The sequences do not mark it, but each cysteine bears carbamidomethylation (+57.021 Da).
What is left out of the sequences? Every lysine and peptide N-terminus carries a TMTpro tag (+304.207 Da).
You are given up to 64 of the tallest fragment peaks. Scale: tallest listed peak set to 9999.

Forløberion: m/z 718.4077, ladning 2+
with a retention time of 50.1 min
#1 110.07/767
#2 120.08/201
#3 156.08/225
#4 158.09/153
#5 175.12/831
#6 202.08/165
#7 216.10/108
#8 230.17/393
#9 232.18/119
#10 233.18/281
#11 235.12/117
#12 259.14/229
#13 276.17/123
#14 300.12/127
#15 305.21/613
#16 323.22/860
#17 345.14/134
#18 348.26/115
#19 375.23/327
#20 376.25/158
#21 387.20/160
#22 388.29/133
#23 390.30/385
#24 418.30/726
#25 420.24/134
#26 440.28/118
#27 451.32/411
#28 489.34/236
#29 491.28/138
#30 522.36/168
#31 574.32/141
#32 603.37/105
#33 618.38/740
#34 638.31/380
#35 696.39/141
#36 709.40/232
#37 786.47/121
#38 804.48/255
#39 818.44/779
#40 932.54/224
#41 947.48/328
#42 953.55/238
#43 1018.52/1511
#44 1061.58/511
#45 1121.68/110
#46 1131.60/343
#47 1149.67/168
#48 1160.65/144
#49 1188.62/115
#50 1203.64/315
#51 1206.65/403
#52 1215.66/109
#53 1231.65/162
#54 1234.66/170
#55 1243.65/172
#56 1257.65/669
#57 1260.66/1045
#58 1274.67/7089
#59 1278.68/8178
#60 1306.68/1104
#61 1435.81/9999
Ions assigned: 1435.81 is prec | 1018.52 is y9 | 175.12 is y1 | 818.44 is y7 | 618.38 is b3 | 418.30 is b1 | 305.21 is cleaved tag | 1061.58 is b7 | 390.30 is a1 | 947.48 is y8 | 375.23 is y3 | 804.48 is b5 | 489.34 is b2 | 709.40 is prec-18(2+) | 259.14 is y2-17 | 932.54 is b6 | 158.09 is y1-17 | 1160.65 is b8 | 276.17 is y2 | 786.47 is b5-18
Assignment: IAEVSQEVTR
Conf.: 0.99
Theoretical neutral mass: 1434.8003 Da
Precursor error: +0.4 ppm
Matched intensity: 41%
Cleavages seen: 8 of 9
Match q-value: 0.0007
Organism: Rattus norvegicus
Precursor neutral mass: 1434.801 Da
Order taken from the database: V4-S5

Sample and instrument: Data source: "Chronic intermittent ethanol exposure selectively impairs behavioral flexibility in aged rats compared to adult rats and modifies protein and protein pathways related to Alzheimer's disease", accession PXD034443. The sample was taken from Rattus norvegicus. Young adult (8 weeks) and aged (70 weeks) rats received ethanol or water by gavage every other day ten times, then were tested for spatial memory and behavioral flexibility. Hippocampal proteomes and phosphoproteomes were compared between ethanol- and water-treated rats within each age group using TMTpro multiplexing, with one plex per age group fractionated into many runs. Protein cleavage by trypsin. Recorded on Q Exactive HF.